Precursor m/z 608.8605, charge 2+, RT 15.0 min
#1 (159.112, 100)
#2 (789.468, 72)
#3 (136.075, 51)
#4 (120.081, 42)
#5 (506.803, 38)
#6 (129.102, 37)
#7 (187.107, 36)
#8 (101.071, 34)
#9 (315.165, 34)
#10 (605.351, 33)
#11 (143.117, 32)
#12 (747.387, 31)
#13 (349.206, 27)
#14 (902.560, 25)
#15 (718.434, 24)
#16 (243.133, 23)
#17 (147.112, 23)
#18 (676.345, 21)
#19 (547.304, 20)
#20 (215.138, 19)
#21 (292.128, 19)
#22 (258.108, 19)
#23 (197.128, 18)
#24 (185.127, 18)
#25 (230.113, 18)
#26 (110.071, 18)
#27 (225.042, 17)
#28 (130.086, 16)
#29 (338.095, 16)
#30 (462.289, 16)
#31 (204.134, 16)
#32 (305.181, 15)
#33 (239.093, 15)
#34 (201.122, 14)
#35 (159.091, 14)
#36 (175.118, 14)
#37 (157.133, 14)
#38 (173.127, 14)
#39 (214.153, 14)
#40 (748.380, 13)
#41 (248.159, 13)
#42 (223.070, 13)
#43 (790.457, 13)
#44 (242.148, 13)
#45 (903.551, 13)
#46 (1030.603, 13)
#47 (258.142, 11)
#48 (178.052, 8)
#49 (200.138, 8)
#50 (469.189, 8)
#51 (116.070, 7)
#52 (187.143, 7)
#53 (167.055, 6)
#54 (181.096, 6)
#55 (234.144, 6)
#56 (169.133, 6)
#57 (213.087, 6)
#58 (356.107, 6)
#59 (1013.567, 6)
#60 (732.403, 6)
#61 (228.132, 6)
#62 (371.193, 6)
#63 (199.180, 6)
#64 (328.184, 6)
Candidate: SVQLAIE[Methyl]ITTK, probability 90%
Calculated monoisotopic mass: 1215.7075 Da | Share of listed intensity explained: 44% | Cleavages seen: 9 of 10 | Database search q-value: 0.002
Annotated peaks:
#1 (159.112, 100) a2
#2 (789.468, 72) y7
#3 (136.075, 51) ?
#4 (120.081, 42) ?
#5 (506.803, 38) y9-18^2
#6 (129.102, 37) y1-18
#7 (187.107, 36) b2
#8 (101.071, 34) immonium Q
#9 (315.165, 34) b3
#10 (605.351, 33) y5
#11 (143.117, 32) ?
#12 (747.387, 31) ?
#13 (349.206, 27) y3
#14 (902.560, 25) y8
#15 (718.434, 24) y6
#16 (243.133, 23) ?
#17 (147.112, 23) y1
#18 (676.345, 21) ?
#19 (547.304, 20) ?
#20 (215.138, 19) ?
#21 (292.128, 19) ?
#22 (258.108, 19) ?
#23 (197.128, 18) ?
#24 (185.127, 18) ?
#25 (230.113, 18) ?
#26 (110.071, 18) ?
#27 (225.042, 17) ?
#28 (130.086, 16) y1-17
#29 (338.095, 16) ?
#30 (462.289, 16) y4
#31 (204.134, 16) ?
#32 (305.181, 15) ?
#33 (239.093, 15) ?
#34 (201.122, 14) ?
#35 (159.091, 14) ?
#36 (175.118, 14) ?
#37 (157.133, 14) ?
#38 (173.127, 14) ?
#39 (214.153, 14) ?
#40 (748.380, 13) ?
#41 (248.159, 13) y2
#42 (223.070, 13) ?
#43 (790.457, 13) ?
#44 (242.148, 13) ?
#45 (903.551, 13) ?
#46 (1030.603, 13) y9
#47 (258.142, 11) ?
#48 (178.052, 8) ?
#49 (200.138, 8) ?
#50 (469.189, 8) ?
#51 (116.070, 7) ?
#52 (187.143, 7) ?
#53 (167.055, 6) ?
#54 (181.096, 6) ?
#55 (234.144, 6) ?
#56 (169.133, 6) ?
#57 (213.087, 6) ?
#58 (356.107, 6) ?
#59 (1013.567, 6) ?
#60 (732.403, 6) ?
#61 (228.132, 6) ?
#62 (371.193, 6) ?
#63 (199.180, 6) ?
#64 (328.184, 6) internal-AIE[Methyl]

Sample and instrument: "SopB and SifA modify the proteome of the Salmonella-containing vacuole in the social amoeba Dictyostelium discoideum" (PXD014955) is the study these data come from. Organisms in this study: Dictyostelium discoideum and Salmonella enterica subsp. enterica serovar Typhimurium str. 14028S. Recorded for this sample: fraction: gel slice 3. Proteolytic enzyme: trypsin. Which instrument and fragmentation? Q Exactive and HCD.